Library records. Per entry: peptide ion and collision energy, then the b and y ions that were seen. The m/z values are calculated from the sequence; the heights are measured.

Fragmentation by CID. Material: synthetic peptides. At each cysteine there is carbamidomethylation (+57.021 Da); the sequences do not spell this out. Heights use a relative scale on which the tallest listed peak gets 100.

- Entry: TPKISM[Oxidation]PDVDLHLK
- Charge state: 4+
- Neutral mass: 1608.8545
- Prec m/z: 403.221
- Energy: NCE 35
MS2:
(133.090 1) (y3 3+)
(147.113 2) (y1)
(164.105 1) (b3 2+)
(199.108 4) (b2)
(199.132 4) (y3 2+)
(209.127 1) (y5 3+)
(242.150 1) (y6 3+)
(255.674 36) (y4 2+)
(260.197 3) (y2)
(264.163 1) (b5 2+)
(280.492 1) (y7 3+)
(312.843 24) (y8 3+)
(313.187 24) (y5 2+)
(327.203 2) (b3)
(337.681 38) (b6 2+)
(361.855 2) (y9 3+)
(362.721 8) (y6 2+)
(386.207 10) (b7 2+)
(390.866 5) (y10 3+)
(397.256 20) (y3)
(420.235 2) (y7 2+)
(440.287 2) (b4)
(443.721 8) (b8 2+)
(450.896 2) (b12 3+)
(468.761 100) (y8 2+)
(471.259 10) (y12 3+)
(488.590 1) (b13 3+)
(493.255 3) (b9 2+)
(503.610 29) (y13 3+)
(510.340 4) (y4)
(527.319 2) (b5)
(542.279 3) (y9 2+)
(550.768 10) (b10 2+)
(585.795 1) (y10 2+)
(607.310 1) (b11 2+)
(625.367 4) (y5)
(642.337 1) (y11 2+)
(674.354 7) (b6)
(706.384 1) (y12 2+)
(724.435 4) (y6)
(732.382 1) (b13 2+)
(771.407 1) (b7)
(839.462 2) (y7)
(886.434 1) (b8)
(936.515 1) (y8)
(985.502 1) (b9)
(1100.529 1) (b10)
END

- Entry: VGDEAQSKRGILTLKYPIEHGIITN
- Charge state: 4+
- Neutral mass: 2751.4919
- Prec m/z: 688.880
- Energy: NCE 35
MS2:
(234.108 43) (y2)
(272.124 5) (b3)
(324.502 2) (b9 3+)
(343.509 2) (b10 3+)
(347.193 15) (y3)
(381.204 5) (b11 3+)
(392.203 1) (y7 2+)
(401.167 7) (b4)
(408.198 3) (b8 2+)
(418.898 3) (b12 3+)
(452.581 1) (b13 3+)
(460.277 3) (y4)
(466.598 2) (y12 3+)
(472.204 6) (b5)
(486.249 8) (b9 2+)
(490.275 5) (b14 3+)
(497.272 19) (y9 2+)
(500.280 4) (y13 3+)
(517.298 6) (y5)
(537.975 4) (y14 3+)
(571.302 19) (b11 2+)
(575.670 11) (y15 3+)
(578.803 26) (y10 2+)
(587.328 29) (b16 3+)
(600.262 12) (b6)
(619.679 13) (b17 3+)
(627.844 27) (b12 2+)
(646.711 25) (y17 3+)
(654.357 16) (y6)
(657.374 28) (b18 3+)
(678.367 12) (b13 2+)
(699.393 2) (y12 2+)
(700.388 9) (b19 3+)
(734.910 60) (b14 2+)
(746.074 57) (b20 3+)
(749.917 23) (y13 2+)
(783.400 20) (y7)
(784.785 39) (y21 3+)
(798.957 88) (b15 2+)
(806.459 13) (y14 2+)
(815.389 11) (b8)
(827.799 25) (y22 3+)
(863.001 16) (y15 2+)
(866.141 37) (y23 3+)
(880.489 100) (b16 2+)
(891.512 11) (y16 2+)
(896.484 9) (y8)
(929.015 3) (b17 2+)
(969.562 4) (y17 2+)
(971.490 3) (b9)
(985.557 7) (b18 2+)
(993.536 38) (y9)
(1028.512 2) (b10)
(1033.610 5) (y18 2+)
(1050.078 13) (b19 2+)
(1118.608 6) (b20 2+)
(1141.596 2) (b11)
(1156.600 7) (y10)
(1176.674 1) (y21 2+)
(1203.661 3) (b22 2+)
(1254.680 2) (b12)
(1284.695 1) (y11)
(1310.726 1) (b24 2+)
(1355.728 1) (b13)
(1468.812 1) (b14)
END

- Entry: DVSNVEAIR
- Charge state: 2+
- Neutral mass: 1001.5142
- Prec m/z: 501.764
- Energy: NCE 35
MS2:
(175.119 20) (y1)
(215.103 30) (b2)
(288.203 10) (y2)
(294.179 1) (y5 2+)
(302.135 7) (b3)
(359.240 19) (y3)
(394.717 20) (y7 2+)
(416.178 9) (b4)
(444.251 3) (y8 2+)
(488.283 72) (y4)
(515.246 33) (b5)
(587.351 18) (y5)
(644.289 8) (b6)
(701.394 16) (y6)
(715.326 5) (b7)
(788.426 100) (y7)
(828.410 18) (b8)
(887.495 1) (y8)
END

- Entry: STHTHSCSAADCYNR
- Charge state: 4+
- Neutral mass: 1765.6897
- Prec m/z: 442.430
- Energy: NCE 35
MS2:
(145.085 1) (y2 2+)
(175.119 10) (y1)
(188.756 1) (b5 3+)
(189.087 1) (b2)
(214.100 1) (b4 2+)
(226.616 8) (y3 2+)
(271.110 1) (b7 3+)
(289.162 100) (y2)
(300.121 1) (b8 3+)
(306.632 24) (y4 2+)
(323.800 2) (b9 3+)
(326.146 1) (b3)
(347.479 6) (b10 3+)
(364.145 18) (y5 2+)
(385.821 25) (b11 3+)
(406.161 4) (b7 2+)
(427.194 2) (b4)
(435.182 5) (y7 2+)
(447.508 1) (y11 3+)
(449.677 1) (b8 2+)
(452.225 83) (y3)
(478.698 21) (y8 2+)
(485.196 28) (b9 2+)
(493.519 8) (b13 3+)
(520.714 57) (b10 2+)
(526.877 2) (y13 3+)
(531.533 4) (b14 3+)
(558.714 1) (y9 2+)
(560.560 2) (y14 3+)
(564.253 1) (b5)
(578.228 85) (b11 2+)
(602.229 1) (y10 2+)
(612.256 25) (y4)
(651.284 1) (b6)
(658.243 50) (b12 2+)
(670.759 1) (y11 2+)
(727.283 3) (y5)
(739.775 2) (b13 2+)
(798.320 1) (y6)
(811.315 1) (b7)
(898.347 1) (b8)
(969.384 1) (b9)
(1155.448 1) (b11)
END

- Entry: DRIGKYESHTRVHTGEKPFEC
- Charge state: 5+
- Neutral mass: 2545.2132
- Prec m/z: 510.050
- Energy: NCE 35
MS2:
(179.048 77) (y1)
(190.783 1) (b5 3+)
(193.113 1) (b3 2+)
(245.138 10) (b6 3+)
(272.135 8) (b2)
(285.672 2) (b5 2+)
(288.152 3) (b7 3+)
(308.091 5) (y2)
(362.849 2) (b9 3+)
(367.203 12) (b6 2+)
(385.219 6) (b3)
(401.854 10) (y10 3+)
(405.179 6) (y6 2+)
(442.241 22) (b4)
(448.565 13) (b11 3+)
(453.887 12) (y11 3+)
(455.159 14) (y3)
(475.241 26) (b8 2+)
(481.588 23) (b12 3+)
(484.213 59) (y8 2+)
(487.570 64) (y12 3+)
(533.256 7) (y13 3+)
(552.212 74) (y4)
(560.957 100) (b14 3+)
(562.267 28) (y14 3+)
(570.336 54) (b5)
(579.964 26) (b15 3+)
(605.281 17) (y15 3+)
(659.635 69) (y16 3+)
(665.677 17) (b17 3+)
(672.344 3) (b11 2+)
(680.307 12) (y5)
(680.327 12) (y11 2+)
(698.028 11) (b18 3+)
(721.341 2) (y18 3+)
(721.879 14) (b12 2+)
(730.851 8) (y12 2+)
(733.399 3) (b6)
(747.050 3) (b19 3+)
(790.065 11) (b20 3+)
(790.408 11) (b13 2+)
(799.381 1) (y13 2+)
(809.350 14) (y6)
(862.442 5) (b7)
(866.371 10) (y7)
(869.443 1) (b15 2+)
(907.418 1) (y15 2+)
(933.964 2) (b16 2+)
(949.474 1) (b8)
(967.419 1) (y8)
(998.011 1) (b17 2+)
(1046.538 1) (b18 2+)
(1086.533 1) (b9)
(1187.580 1) (b10)
(1203.546 1) (y10)
END